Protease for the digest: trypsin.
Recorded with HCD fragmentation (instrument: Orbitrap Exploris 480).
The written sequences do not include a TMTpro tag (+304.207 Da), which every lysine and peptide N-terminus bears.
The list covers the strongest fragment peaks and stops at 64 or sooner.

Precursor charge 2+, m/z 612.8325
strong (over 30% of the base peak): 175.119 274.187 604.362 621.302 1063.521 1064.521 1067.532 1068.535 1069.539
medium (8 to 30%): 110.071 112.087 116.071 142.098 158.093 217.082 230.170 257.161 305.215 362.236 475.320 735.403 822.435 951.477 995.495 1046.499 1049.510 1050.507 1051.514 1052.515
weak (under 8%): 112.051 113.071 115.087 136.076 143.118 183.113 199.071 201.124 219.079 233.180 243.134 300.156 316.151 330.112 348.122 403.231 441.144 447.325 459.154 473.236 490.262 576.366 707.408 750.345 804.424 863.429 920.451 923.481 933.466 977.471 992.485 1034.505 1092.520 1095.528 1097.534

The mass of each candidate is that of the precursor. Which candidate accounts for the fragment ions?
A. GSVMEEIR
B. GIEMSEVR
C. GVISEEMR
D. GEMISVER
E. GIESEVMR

B
Match counts for b and y ions: 3 for A, 13 for B, 3 for C, 7 for D and 7 for E.

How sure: 99%
Fragment assignments: y1 = 175.119, y2 = 274.187, y3 = 403.231, y4 = 490.262, y5 = 621.302, y6 = 750.345, y7 = 863.429, b1 = 362.236, b2 = 475.320, b3 = 604.362, b4 = 735.403, b5 = 822.435, b6 = 951.477, y1-NH3 = 158.093, y2-NH3 = 257.161, y4-NH3 = 473.236, b5-H2O = 804.424, b6-H2O = 933.466, a2 = 447.325, a3 = 576.366, a4 = 707.408, a6 = 923.481, int SE-H2O = 199.071, int SE = 217.082, int MS = 219.079, int IE = 243.134, int SEV = 316.151, int EMS-H2O = 330.112, int EMS = 348.122, imm(R-NH3) = 112.087, tag ion = 305.215